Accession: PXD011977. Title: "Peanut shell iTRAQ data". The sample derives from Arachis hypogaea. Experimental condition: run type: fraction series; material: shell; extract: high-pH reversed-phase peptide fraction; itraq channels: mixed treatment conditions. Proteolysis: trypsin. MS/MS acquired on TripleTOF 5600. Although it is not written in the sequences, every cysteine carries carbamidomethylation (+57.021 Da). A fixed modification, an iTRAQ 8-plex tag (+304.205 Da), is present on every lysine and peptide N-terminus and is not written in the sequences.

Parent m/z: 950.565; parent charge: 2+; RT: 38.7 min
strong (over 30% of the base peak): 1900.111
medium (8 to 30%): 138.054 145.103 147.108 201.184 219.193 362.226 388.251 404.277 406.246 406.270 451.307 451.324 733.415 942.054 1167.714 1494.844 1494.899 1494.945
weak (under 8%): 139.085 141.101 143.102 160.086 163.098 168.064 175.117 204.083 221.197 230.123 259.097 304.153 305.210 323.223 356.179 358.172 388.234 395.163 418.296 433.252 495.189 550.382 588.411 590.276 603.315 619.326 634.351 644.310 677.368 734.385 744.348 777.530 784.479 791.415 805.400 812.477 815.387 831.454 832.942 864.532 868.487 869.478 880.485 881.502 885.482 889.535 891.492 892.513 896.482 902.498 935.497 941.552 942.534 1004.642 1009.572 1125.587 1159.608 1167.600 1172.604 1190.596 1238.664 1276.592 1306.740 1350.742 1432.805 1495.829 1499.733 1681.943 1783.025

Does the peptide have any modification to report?
No, none to report.

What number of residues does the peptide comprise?
The peptide has 11 residues.

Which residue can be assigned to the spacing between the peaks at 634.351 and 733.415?
Observed 99.064, residue mass 99.068, matched to valine (V).

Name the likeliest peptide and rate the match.
TPMVYLNNIVK
Confidence: very high
Next best: nothing close

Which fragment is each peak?
451.324 (y1), 550.382 (y2), 1004.642 (y6), 1167.714 (y7), 1494.844 (y10), 634.351 (b3), 733.415 (b4), 896.482 (b5), 1009.572 (b6), 1350.742 (b9), 1432.805 (b10-NH3), 868.487 (a5), 941.552 (prec-H2O 2+), 942.054 (prec-NH3 2+), 1900.111 (prec), 305.210 (cleaved tag)

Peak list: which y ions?
y1, y2, y6, y7 and y10.

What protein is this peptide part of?
Cysteine synthase (Ahy_A03g011429, A0A445DQT8), residues 102 to 112 (shared; other genes: 1).

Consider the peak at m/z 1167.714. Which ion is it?
m/z 1167.714 is labelled y7, which refers to the last 7 residues (YLNNIVK), charge 1+.

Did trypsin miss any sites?
Missed cleavages: none.